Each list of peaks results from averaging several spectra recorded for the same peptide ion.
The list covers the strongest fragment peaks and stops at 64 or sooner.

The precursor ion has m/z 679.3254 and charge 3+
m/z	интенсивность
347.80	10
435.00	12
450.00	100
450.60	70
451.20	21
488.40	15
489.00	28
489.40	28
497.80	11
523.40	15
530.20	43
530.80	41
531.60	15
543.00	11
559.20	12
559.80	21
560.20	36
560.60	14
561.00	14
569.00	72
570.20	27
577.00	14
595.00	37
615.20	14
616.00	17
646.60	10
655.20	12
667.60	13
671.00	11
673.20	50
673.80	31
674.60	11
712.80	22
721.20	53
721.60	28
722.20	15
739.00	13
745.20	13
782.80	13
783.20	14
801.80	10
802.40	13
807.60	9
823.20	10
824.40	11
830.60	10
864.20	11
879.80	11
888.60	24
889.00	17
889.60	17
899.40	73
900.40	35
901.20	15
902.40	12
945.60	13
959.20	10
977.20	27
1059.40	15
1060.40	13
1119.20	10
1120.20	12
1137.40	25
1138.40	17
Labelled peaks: [(559.20, "y5+"), (745.20, "y6+"), (802.40, "y7+"), (899.40, "y8+"), (1059.40, "y9+"), (530.20, "y9++"), (615.20, "y11++"), (721.20, "y13++"), (435.00, "b4+"), (595.00, "b5+"), (864.20, "b8+"), (977.20, "b9+"), (489.40, "b9++"), (1137.40, "b10+"), (569.00, "b10++"), (782.80, "b14++"), (889.00, "b16++"), (945.60, "b17++"), (577.00, "b5-H2O+"), (560.20, "b10-H2O++"), (900.40, "y8+ isotope"), (1138.40, "b10+ isotope")]
Peptide call: FEASC[Carbamidomethyl]PDGLC[Carbamidomethyl]PGWSVILK
Conf.: confident
Close rivals: none in contention
PTMs: carbamidomethylation on C5 and carbamidomethylation on C10
Formula: C91H138N22O27S2
Monoisotopic mass: 2034.9543 Da
Explained intensity: 42%
Bonds covered: 12 of 17
Source protein: Grifin (grifin, Q6DGJ1)
Residues: 5-22
Order taken from the database: F1-S4, P6-D7, V15-I16

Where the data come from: The sample was prepared from Danio rerio. The spectra were recorded with CID fragmentation. Fragment masses are of low resolution, good to about 0.5 m/z.